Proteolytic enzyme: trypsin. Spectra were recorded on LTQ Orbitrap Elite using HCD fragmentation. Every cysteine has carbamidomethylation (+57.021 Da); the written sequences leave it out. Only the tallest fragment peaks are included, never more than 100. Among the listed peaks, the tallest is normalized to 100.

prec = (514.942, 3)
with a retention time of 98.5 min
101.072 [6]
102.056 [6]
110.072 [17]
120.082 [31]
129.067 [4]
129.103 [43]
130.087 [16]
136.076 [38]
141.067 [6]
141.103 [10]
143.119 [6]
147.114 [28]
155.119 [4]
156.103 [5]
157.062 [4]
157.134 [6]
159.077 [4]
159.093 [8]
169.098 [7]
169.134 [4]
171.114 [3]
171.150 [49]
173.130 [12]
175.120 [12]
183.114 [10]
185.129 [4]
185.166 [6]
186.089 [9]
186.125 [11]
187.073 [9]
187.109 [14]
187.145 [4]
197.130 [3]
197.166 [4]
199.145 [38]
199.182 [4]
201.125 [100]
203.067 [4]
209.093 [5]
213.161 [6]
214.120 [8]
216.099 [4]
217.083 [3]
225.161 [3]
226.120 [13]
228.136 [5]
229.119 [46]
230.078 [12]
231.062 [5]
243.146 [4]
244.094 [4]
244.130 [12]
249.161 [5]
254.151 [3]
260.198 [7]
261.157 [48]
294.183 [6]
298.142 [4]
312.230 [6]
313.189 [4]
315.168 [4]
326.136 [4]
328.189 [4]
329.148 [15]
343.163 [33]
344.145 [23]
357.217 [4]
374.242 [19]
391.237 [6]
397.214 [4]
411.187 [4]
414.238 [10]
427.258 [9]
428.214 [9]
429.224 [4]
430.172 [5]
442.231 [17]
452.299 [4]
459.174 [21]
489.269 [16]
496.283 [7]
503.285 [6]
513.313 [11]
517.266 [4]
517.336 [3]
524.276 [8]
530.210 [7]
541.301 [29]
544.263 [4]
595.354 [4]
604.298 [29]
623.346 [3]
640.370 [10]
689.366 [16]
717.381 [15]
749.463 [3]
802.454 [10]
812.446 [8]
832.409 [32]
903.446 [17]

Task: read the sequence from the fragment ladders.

Precursor neutral mass is 1541.804 Da (m/z 514.942, charge state 3+).

Reading from the C-terminal end, the y series starts at water plus a proton (19.018):
y1 147.114: +128.096 = K
y2 261.157: +114.043 = N
y3 374.242: +113.085 = L/I
y4 489.269: +115.027 = D
y5 604.298: +115.029 = D
y6 717.381: +113.083 = L/I
y7 832.409: +115.028 = D
y8 903.446: +71.037 = A
The last y ion falls 639.37 short of MH+, which corresponds to a gap, left open

The b series goes from the N-terminus, and its starting value is a proton (1.007):
b2 199.145: +198.138 = a gap consistent with V + V
b3 312.230: +113.085 = L/I
b4 427.258: +115.028 = D
b5 541.301: +114.043 = N
b6 640.370: +99.069 = V

Together the steps give (198.138 Da)LDNVADLDDLNK, with each open stretch written as its mass. Any L could be I.

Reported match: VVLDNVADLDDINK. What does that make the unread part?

The gap of 198.138 is VV, calculated 198.137.
Peptide mass: 1541.794 Da (calculated).

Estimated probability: 0.99
Fragment annotation: [(147.114, "y1"), (261.157, "y2"), (374.242, "y3"), (489.269, "y4"), (604.298, "y5"), (717.381, "y6"), (832.409, "y7"), (903.446, "y8"), (199.145, "b2"), (312.230, "b3"), (427.258, "b4"), (541.301, "b5"), (640.370, "b6"), (129.103, "y1-18"), (130.087, "y1-17"), (243.146, "y2-18"), (244.130, "y2-17"), (357.217, "y3-17"), (524.276, "b5-17"), (623.346, "b6-17"), (171.150, "a2"), (328.189, "VLD internal"), (329.148, "DNV internal"), (343.163, "LDN internal"), (344.145, "DLD internal"), (442.231, "VLDN internal"), (459.174, "DLDD internal")]